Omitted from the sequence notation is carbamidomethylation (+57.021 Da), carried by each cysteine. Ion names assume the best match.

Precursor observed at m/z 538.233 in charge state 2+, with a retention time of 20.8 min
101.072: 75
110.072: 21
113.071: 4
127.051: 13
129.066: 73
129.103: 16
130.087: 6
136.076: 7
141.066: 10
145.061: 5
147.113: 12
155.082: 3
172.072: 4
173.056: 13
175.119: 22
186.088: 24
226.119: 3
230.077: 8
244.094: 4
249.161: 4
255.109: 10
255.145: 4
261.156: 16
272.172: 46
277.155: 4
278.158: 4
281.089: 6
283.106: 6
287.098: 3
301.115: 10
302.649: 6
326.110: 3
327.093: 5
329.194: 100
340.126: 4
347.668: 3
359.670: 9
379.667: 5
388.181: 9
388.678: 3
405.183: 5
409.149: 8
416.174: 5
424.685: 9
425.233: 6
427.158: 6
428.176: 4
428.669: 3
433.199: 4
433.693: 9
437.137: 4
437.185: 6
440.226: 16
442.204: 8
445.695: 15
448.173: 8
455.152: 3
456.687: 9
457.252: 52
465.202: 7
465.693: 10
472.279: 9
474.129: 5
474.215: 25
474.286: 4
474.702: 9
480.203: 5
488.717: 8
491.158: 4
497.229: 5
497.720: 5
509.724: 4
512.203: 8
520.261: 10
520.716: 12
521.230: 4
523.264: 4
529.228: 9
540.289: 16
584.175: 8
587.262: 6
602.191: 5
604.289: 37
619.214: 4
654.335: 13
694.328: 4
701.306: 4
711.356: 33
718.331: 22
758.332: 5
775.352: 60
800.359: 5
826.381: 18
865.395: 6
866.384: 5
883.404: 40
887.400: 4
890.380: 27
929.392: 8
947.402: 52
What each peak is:
329.194	y3
101.072	a2
129.066	b2
775.352	y7
457.252	y4
947.402	y9
272.172	y2
883.404	y9-CH4SO
604.289	y5
711.356	y7-CH4SO
890.380	y8
186.088	b3
175.119	y1
718.331	y6
826.381	y8-CH4SO
440.226	y4-NH3
540.289	y5-CH4SO
445.695	y8++
173.056	internal-GN(+0.98)
654.335	y6-CH4SO
301.115	b4
465.693	y9-NH3++
529.228	precursor-H2O++
359.670	y6++
388.181	y7++
230.077	internal-GN(+0.98)G
437.185	y8-NH3++
587.262	y5-NH3
302.649	y5++
283.106	b4-H2O
602.191	b7-NH3
758.332	y7-NH3
145.061	internal-GN(+0.98)-CO
379.667	y7-NH3++
172.072	internal-GN
255.145	y2-NH3
701.306	y6-NH3
244.094	internal-AGN(+0.98)
619.214	b7
340.126	b5-H2O
509.724	y10++
455.152	b6-NH3
155.082	internal-GP
287.098	internal-N(+0.98)GN
Candidate peptides: {"GAGN(+0.98)GNM(+15.99)QGPR": "very high"}
Modified residues: deamidation on N4 and oxidation on M7; Explained intensity: 69%; Bonds covered: 10 of 10; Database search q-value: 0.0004

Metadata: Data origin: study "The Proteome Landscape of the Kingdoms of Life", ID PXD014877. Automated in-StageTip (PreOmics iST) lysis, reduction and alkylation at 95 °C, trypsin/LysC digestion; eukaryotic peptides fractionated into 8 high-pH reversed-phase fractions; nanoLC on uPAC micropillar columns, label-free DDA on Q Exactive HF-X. Sample conditions: organism: Gallus gallus; fraction: high-pH fraction 7. Digestion of the proteins employed trypsin. Fragmentation used: HCD.